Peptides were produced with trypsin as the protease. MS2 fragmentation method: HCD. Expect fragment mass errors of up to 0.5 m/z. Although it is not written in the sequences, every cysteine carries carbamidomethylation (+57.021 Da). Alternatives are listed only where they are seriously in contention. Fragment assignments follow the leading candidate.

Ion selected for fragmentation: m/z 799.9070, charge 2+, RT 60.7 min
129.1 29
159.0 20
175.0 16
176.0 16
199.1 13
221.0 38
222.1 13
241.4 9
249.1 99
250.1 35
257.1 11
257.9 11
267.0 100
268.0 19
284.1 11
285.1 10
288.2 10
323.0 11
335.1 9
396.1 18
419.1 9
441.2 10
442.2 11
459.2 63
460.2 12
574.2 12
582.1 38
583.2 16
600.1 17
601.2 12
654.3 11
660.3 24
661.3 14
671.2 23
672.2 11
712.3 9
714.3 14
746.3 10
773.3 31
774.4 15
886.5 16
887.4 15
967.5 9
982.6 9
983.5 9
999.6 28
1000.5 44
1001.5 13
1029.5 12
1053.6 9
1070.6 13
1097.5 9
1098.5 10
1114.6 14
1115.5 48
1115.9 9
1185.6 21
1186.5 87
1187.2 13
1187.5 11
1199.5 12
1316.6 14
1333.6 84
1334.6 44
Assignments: 175.0 -> y1; 459.2 -> y3; 660.3 -> y5; 773.3 -> y6; 886.5 -> y7; 999.6 -> y8; 1114.6 -> y9; 1185.6 -> y10; 267.0 -> b2; 600.1 -> b5; 441.2 -> y3-H2O; 442.2 -> y3-NH3; 1097.5 -> y9-NH3; 249.1 -> b2-H2O; 396.1 -> b3-H2O; 582.1 -> b5-H2O; 460.2 -> y3 iso1; 583.2 -> b5-H2O iso1; 774.4 -> y6 iso1
Proposed peptides: {"EHFADLLLSNHFR": "99%"}
Mods: none
Elemental formula: C73H107N21O20
Calculated mass: 1597.8001 Da
Explained intensity: 40%
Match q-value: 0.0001
Order not shown by the fragments: E1-H2, S9-N10, H11-F12